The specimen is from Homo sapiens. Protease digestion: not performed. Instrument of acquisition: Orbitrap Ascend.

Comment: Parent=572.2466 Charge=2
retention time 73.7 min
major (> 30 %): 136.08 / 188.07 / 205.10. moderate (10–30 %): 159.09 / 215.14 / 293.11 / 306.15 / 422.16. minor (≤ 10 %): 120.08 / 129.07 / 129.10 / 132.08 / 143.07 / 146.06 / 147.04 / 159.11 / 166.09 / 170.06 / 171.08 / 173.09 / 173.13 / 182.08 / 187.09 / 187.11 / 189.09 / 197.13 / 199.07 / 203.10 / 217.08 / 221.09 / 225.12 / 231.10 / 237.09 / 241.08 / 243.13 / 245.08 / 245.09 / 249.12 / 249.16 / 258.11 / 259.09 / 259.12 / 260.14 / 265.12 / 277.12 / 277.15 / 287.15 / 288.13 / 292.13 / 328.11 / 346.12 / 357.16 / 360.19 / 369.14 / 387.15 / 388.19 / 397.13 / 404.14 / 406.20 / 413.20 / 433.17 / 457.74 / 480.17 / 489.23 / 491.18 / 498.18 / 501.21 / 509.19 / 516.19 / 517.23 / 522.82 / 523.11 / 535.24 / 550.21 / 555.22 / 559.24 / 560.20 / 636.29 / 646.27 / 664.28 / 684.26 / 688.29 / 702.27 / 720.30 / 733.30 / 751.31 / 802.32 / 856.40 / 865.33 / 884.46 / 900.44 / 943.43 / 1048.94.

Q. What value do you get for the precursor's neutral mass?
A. First m/z − 1.00728, then × 2: 1142.479 Da.

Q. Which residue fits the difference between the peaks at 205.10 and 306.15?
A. Difference 101.05, in line with threonine (T) (residue mass 101.05).

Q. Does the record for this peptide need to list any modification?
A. None to report.

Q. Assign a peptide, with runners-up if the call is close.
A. {"EIYEESSTW": 0.99}

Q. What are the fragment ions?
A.
136.08	immonium Y
205.10	y1
215.14	a2
159.09	immonium W
306.15	y2
422.16	int. YEE
243.13	b2
535.24	b4
509.19	int. YEES
664.28	b5
388.19	b3-H2O
517.23	b4-H2O
288.13	y2-H2O
328.11	int. EES-H2O
751.31	b6
646.27	b5-H2O
346.12	int. EES
406.20	b3
733.30	b6-H2O
225.12	b2-H2O
187.09	y1-H2O
636.29	a5
404.14	int. YEE-H2O

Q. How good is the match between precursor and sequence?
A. Calculated m/z: 572.2457; error: +1.6 ppm.

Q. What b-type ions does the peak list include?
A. b2, b3, b4, b5 and b6.